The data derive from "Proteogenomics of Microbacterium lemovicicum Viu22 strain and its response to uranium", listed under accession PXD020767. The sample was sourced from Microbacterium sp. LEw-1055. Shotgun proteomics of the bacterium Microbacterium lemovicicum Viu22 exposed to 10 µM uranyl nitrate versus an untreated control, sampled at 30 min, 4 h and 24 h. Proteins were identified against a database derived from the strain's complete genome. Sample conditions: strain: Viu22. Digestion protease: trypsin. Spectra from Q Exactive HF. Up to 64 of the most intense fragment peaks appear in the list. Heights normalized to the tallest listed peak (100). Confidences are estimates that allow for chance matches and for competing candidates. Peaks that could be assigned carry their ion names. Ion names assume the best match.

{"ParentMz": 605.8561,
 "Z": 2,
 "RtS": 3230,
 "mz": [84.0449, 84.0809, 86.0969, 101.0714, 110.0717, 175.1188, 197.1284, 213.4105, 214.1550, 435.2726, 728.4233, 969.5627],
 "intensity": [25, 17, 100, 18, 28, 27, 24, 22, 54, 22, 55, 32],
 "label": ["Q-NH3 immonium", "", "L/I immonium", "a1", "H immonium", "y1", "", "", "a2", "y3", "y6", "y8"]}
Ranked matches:
#1 QLLQGHVFLR [fairly high, 90%]
Formula: C56H91N17O13
Monoisotopic mass: 1209.6982 Da
Mass error: -0.5 ppm
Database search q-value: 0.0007
Neutral mass: 1209.698 Da
Residues whose order the peaks leave open: Q1-L2, L3-Q4, G5-V7, F8-L9